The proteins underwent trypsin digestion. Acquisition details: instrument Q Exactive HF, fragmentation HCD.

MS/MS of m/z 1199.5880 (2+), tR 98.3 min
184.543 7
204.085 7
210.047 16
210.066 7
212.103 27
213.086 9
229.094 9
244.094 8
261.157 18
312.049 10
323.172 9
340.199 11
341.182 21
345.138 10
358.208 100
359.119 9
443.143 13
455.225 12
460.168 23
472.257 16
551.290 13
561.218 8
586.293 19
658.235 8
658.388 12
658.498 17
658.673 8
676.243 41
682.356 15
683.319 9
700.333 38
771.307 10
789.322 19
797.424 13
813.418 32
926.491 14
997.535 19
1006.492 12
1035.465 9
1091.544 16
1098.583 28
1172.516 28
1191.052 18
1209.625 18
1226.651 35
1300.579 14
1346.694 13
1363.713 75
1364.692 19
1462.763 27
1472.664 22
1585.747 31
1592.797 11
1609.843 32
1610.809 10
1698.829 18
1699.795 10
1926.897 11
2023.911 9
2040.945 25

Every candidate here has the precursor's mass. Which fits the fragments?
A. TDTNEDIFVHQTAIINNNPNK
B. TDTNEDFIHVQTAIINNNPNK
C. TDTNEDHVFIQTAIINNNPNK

TDTNEDIFVHQTAIINNNPNK, option A. In terms of matched b and y ions, the counts are 26 for A, 21 for B and 20 for C.

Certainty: 0.99
Fragment annotation: 212.10: internal NP | 229.09: internal NN | 244.09: internal NE | 261.16: y(2) | 340.20: y(3)-H2O | 341.18: y(3)-NH3 | 345.14: internal TNE | 358.21: y(3) | 359.12: internal NED | 455.23: y(4)-NH3 | 460.17: internal DTNE | 472.26: y(4) | 561.22: b(5) | 586.29: y(5) | 658.24: b(6)-H2O | 676.24: b(6) | 682.36: y(12) 2+ | 683.32: y(6)-NH3 | 700.33: y(6) | 771.31: b(7)-H2O | 789.32: b(7) | 813.42: y(7) | 926.49: y(8) | 997.54: y(9) | 1035.47: b(9) | 1091.54: y(19) 2+ | 1098.58: y(10) | 1172.52: b(10) | 1191.05: precursor-NH3 2+ | 1209.63: y(11)-NH3 | 1226.65: y(11) | 1300.58: b(11) | 1346.69: y(12)-NH3 | 1363.71: y(12) | 1462.76: y(13) | 1472.66: b(13) | 1585.75: b(14) | 1592.80: y(14)-NH3 | 1609.84: y(14) | 1698.83: b(15) | 1926.90: b(17) | 2023.91: b(18)-NH3 | 2040.95: b(18)